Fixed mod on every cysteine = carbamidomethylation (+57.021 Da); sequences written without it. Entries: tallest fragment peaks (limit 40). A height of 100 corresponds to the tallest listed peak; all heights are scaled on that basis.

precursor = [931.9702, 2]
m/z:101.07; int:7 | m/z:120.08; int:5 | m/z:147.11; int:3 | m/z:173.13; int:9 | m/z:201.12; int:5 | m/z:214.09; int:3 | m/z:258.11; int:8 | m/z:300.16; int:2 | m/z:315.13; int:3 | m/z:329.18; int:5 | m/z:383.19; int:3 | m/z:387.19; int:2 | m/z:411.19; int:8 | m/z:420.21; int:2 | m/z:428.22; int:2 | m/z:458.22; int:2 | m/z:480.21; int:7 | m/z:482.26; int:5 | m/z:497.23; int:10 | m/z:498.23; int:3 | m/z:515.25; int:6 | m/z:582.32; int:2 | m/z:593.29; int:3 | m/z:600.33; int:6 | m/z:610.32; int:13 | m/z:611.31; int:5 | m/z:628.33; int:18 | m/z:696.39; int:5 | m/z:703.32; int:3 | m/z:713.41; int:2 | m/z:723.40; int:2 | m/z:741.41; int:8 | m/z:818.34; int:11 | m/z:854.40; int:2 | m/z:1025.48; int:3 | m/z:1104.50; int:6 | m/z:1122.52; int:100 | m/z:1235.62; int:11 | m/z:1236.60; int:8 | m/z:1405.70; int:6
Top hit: SLQEGLIPGSQFWDASK
Conf.: 0.99
Mods: none
Elemental formula: C84H127N21O27
Error: +2.6 ppm
Backbone bonds with an ion: 9 of 16
Organism: Homo sapiens
Order taken from the database: S1-L2, G9-W13, D14-S16
Fragment ions:
- 147.11: y1
- 420.21: y4
- 1025.48: y9
- 1122.52: y10
- 1405.70: y13
- 201.12: b2
- 329.18: b3
- 458.22: b4
- 515.25: b5
- 628.33: b6
- 741.41: b7
- 1104.50: y10-H2O
- 497.23: b5-H2O
- 498.23: b5-NH3
- 610.32: b6-H2O
- 723.40: b7-H2O
- 173.13: a2
- 600.33: a6
- 258.11: QE internal
- 300.16: EGL internal
- 315.13: QEG internal
- 428.22: LQEG internal
- 703.32: PGSQFW internal
- 101.07: imm Q
- 120.08: imm F

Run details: Biological source: Homo sapiens. Sample details: material: colorectal tissue, microdissected cells (FFPE); clinical group: cancer. Note that fragmentation was by HCD.